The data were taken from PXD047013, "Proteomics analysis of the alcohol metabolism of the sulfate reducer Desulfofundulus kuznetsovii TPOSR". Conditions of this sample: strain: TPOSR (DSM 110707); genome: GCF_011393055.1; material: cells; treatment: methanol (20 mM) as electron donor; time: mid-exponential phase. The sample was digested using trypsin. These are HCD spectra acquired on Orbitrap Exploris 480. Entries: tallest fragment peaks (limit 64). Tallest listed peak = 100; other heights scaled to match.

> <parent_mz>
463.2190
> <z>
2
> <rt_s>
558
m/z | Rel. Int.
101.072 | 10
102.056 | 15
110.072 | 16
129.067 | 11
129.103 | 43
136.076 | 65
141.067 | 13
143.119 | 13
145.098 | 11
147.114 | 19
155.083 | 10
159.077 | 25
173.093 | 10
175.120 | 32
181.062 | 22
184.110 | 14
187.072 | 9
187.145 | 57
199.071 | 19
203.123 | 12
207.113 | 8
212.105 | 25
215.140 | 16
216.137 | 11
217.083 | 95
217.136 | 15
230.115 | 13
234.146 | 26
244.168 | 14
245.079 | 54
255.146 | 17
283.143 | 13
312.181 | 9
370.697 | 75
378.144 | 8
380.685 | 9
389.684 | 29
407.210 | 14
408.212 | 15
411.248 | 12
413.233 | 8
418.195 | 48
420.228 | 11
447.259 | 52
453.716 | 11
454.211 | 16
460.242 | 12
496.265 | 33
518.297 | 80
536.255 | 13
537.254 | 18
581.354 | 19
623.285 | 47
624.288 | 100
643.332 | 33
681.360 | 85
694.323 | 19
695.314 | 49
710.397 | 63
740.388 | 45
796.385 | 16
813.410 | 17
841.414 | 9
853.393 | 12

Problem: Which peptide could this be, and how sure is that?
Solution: DEYAGGVSK [99%]

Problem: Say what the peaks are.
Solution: 102.056 = E immonium, 129.103 = y1-H2O+, 136.076 = Y immonium, 147.114 = y1+, 216.137 = y2-H2O+, 217.083 = a2+, 234.146 = y2+, 245.079 = b2+, 447.259 = y5+, 454.211 = prec-H2O++, 518.297 = y6+, 681.360 = y7+

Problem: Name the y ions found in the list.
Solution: y1, y2, y5, y6 and y7.

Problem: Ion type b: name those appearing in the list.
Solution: b2.